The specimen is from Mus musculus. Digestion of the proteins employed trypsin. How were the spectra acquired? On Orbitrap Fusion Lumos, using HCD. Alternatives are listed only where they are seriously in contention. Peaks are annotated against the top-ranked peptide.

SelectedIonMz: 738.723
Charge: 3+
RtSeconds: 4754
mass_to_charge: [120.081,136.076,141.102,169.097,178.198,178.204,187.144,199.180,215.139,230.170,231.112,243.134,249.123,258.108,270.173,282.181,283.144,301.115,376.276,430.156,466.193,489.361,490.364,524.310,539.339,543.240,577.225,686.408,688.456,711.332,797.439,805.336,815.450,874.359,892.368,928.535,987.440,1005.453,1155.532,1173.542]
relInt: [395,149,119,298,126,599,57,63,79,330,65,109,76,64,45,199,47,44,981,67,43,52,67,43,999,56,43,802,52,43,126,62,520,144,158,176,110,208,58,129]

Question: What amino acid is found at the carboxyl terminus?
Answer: Lysine, i.e. K.

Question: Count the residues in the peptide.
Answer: Its length is 17 residues.

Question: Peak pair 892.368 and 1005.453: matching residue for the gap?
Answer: The residue matching the gap of 113.085 is leucine or isoleucine (L/I), residue mass 113.084.

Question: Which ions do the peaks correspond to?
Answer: y1 +K[TMT6plex] 376.276, y2 +Y 539.339, y2^2+ 270.173, y3 +F 686.408, y4 +E 815.450, y5 +L 928.535, b5 543.240, b7 +FD 805.336, b8 +S 892.368, b9 +L 1005.453, b11 +PA 1173.542, y4-18 797.439, b8-18 874.359, b9-18 987.440, b11-18 1155.532, int. PA-28 141.102, int. PA 169.097, int. LE-28 215.139, int. LE 243.134, int. QE 258.108, int. LPA 282.181, int. GDQ 301.115, int. GDQE 430.156, int. PALLE 524.310, imm(F) 120.081, imm(Y) 136.076, tag ion 230.170

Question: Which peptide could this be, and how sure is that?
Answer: IGDQEFDSLPALLEFYK[TMT6plex] (confident)

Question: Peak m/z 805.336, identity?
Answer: m/z 805.336 represents b7, namely the first 7 residues (IGDQEFD), charge 1+.

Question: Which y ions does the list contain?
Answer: y1, y2, y3, y4 and y5.

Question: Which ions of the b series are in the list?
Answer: b5, b7, b8, b9 and b11.